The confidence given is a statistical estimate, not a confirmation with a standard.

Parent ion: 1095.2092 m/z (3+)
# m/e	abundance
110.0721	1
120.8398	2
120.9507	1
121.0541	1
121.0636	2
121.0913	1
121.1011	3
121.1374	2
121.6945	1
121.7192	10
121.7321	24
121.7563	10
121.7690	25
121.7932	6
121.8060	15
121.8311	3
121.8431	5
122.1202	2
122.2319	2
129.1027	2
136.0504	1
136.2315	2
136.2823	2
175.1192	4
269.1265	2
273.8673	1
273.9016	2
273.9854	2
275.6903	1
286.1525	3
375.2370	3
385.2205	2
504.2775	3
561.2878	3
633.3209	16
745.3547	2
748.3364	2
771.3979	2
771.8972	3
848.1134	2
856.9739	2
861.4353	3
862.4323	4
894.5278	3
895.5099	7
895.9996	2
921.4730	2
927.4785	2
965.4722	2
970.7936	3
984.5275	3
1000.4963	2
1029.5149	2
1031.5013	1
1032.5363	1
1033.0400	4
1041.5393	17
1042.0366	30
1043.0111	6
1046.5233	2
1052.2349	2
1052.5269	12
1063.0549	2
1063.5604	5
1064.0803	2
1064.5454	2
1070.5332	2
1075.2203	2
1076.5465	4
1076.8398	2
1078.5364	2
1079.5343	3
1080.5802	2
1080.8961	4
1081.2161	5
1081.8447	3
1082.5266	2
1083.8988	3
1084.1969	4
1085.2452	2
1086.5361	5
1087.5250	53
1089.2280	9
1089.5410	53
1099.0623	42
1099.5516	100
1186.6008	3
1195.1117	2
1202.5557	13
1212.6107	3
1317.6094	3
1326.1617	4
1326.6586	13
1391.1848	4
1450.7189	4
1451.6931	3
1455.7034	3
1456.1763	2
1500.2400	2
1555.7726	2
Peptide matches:
- ERVPSGMHARPSVHQALLDDPELDEEISR [0.99]
Theoretical neutral mass: 3282.6051 Da; Error: +0.2 ppm; Intensity explained: 41%; Bond coverage: 14 of 28; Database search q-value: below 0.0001; Source protein: 3'-phosphate/5'-hydroxy nucleic acid ligase (Amuc_0909, B2UQK6)
Annotated peaks: y1 175.12 | y3 375.24 | y4 504.28 | y5 633.32 | y6 748.34 | y7 861.44 | y9 1087.53 | y10 1202.56 | b2 286.15 | b3 385.22 | b9 965.47 | b10²⁺ 561.29 | b14²⁺ 771.40 | b17²⁺ 927.48 | b19²⁺ 1041.54 | b20²⁺ 1099.06 | b24²⁺ 1326.16 | y21-H2O²⁺ 1186.60 | b2-NH3 269.13 | b16-NH3²⁺ 862.43 | b19-H2O²⁺ 1032.54 | b19-NH3²⁺ 1033.04 | parent-NH3³⁺ 1089.54 | Imm-H 110.07 | b14²⁺ iso1 771.90 | b19²⁺ iso1 1042.04

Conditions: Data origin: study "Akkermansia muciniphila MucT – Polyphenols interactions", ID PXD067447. Source organism: Akkermansia muciniphila ATCC BAA-835. Experimental condition: strain: MucT (ATCC BAA-835); material: cells; medium: basal medium; treatment: vehicle control; time: 21 h. For digestion, trypsin was used. Instrument: Orbitrap Exploris 480, HCD.